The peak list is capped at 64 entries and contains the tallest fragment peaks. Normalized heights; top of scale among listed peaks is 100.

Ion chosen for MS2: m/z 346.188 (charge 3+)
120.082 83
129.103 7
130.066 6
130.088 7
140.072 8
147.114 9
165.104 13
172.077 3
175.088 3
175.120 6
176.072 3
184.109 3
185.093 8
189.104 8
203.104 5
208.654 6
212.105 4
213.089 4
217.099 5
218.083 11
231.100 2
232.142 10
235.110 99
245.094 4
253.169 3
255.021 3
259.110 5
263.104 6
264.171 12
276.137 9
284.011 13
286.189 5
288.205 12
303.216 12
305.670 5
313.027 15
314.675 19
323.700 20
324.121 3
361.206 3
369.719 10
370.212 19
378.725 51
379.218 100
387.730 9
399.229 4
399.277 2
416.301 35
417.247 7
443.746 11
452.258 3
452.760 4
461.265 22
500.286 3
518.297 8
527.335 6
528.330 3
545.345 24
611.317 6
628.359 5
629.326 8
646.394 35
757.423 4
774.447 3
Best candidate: DFQTELRK
Certainty: secure, 99%
Matched intensity: 70%
Taxon: Homo sapiens
Residues the ladder does not order: none
Peak assignments:
m/z 147.114: y(1)
m/z 303.216: y(2)
m/z 416.301: y(3)
m/z 208.654: y(3)++
m/z 545.345: y(4)
m/z 646.394: y(5)
m/z 323.700: y(5)++
m/z 774.447: y(6)
m/z 387.730: y(6)++
m/z 461.265: y(7)++
m/z 263.104: b(2)
m/z 129.103: y(1)-H2O
m/z 130.088: y(1)-NH3
m/z 286.189: y(2)-NH3
m/z 399.277: y(3)-NH3
m/z 527.335: y(4)-H2O
m/z 264.171: y(4)-H2O++
m/z 757.423: y(6)-NH3
m/z 378.725: y(6)-H2O++
m/z 379.218: y(6)-NH3++
m/z 452.258: y(7)-H2O++
m/z 245.094: b(2)-H2O
m/z 235.110: a(2)
m/z 203.104: internal-TE-CO
m/z 213.089: internal-TE-H2O
m/z 231.100: internal-TE
m/z 276.137: internal-FQ
m/z 500.286: internal-TELR
m/z 120.082: imm(F)

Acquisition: Organism of origin: Homo sapiens. Enzyme: trypsin. Note that fragmentation was by HCD.